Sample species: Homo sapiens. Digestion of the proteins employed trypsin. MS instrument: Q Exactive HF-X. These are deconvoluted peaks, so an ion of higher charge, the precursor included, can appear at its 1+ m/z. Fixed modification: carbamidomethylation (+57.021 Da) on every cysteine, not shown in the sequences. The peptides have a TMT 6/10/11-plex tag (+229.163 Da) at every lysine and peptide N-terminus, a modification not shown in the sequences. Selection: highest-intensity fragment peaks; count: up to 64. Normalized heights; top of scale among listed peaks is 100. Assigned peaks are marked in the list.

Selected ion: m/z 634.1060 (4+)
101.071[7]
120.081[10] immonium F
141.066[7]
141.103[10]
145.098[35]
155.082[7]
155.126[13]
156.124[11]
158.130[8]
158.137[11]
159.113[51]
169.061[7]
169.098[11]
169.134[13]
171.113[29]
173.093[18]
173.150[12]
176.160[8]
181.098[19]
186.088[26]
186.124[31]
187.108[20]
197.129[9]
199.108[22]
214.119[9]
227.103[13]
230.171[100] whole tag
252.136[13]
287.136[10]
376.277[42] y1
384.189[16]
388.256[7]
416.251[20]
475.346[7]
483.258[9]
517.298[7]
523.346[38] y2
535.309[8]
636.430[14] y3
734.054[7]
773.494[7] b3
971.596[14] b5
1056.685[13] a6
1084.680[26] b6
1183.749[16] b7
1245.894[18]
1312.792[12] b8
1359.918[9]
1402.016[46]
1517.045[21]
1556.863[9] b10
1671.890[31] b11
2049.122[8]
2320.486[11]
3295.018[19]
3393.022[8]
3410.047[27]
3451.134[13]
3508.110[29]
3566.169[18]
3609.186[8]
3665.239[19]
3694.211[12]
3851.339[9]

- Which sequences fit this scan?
  EGKPTIVEEDDPELFK, 99%

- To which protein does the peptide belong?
  DnaJ homolog subfamily C member 8 (DNAJC8, O75937), residues 144 to 159.

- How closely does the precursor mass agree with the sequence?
  Against the calculated m/z of 634.1056, the error is +0.7 ppm.